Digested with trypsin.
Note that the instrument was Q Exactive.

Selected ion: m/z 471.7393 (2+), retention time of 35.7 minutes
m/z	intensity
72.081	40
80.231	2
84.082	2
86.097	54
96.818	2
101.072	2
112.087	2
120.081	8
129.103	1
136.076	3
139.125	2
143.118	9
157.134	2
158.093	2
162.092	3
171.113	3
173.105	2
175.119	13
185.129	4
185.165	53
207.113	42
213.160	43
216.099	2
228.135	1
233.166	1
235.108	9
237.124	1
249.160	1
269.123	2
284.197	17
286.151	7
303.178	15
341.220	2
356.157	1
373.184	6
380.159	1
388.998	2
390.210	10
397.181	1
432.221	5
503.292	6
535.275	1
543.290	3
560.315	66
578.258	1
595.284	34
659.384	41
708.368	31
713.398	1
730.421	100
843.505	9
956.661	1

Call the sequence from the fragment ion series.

With a charge of 2+, the precursor at m/z 471.7393 amounts to 941.464 Da as a neutral molecule.

y ladder as read from the C-terminus, with water plus a proton (19.018) as the base:
y1 175.119: +156.101 = R
y2 303.178: +128.059 = Q
y3 432.221: +129.043 = E
y4 595.284: +163.063 = Y
y5 708.368: +113.084 = L/I
Mass difference, last y ion to MH+: 234.10 = possibly A + Y, or F + S, or H + P

Partial sequence: (234.10 Da)LYEQR. I and L are not distinguished.

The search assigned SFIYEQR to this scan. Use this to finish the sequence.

234.10: SF, 234.100 by calculation
Calculated mass 941.461 Da; observed 941.464 Da.

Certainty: near certain
Fragment annotation:
86.097 Imm-L/I
207.113 a2
595.284 y4
708.368 y5
303.178 y2
175.119 y1
235.108 b2
120.081 Imm-F
286.151 y2-NH3
432.221 y3
136.076 Imm-Y
158.093 y1-NH3
112.087 Imm-R-NH3
101.072 Imm-Q
578.258 y4-NH3